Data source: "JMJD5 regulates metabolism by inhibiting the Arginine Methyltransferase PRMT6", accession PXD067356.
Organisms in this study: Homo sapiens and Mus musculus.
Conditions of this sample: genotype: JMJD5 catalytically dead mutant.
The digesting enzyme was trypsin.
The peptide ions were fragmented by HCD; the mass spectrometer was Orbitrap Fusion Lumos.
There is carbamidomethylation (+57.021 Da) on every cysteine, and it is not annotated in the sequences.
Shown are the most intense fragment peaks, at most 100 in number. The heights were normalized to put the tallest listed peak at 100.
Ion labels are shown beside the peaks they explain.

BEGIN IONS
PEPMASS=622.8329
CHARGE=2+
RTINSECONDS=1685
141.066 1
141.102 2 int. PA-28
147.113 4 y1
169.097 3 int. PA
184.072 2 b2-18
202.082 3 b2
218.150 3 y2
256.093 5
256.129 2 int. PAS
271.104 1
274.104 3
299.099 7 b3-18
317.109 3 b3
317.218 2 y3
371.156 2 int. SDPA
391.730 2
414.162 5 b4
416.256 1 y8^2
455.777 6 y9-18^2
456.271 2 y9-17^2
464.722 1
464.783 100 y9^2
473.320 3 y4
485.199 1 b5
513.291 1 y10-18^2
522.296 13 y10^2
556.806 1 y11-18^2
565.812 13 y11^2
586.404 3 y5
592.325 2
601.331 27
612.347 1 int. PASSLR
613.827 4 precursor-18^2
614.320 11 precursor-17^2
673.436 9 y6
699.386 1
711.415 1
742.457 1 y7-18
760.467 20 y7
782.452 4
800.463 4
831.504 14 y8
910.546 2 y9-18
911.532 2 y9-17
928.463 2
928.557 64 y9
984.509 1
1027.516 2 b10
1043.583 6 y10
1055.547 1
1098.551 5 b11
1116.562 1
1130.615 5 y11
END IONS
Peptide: [Carbamyl]-ASDPASSLRVAK 0.85
PTMs: carbamylation on the N-terminus; Error: -0.7 ppm; Intensity explained: 85%; Backbone bonds with an ion: 11 of 11; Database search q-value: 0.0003; Source protein: RalBP1-associated Eps domain-containing protein 1 (REPS1, Q96D71); Species: Homo sapiens; Observed mass: 1243.651 Da; Stretches of unproven order: none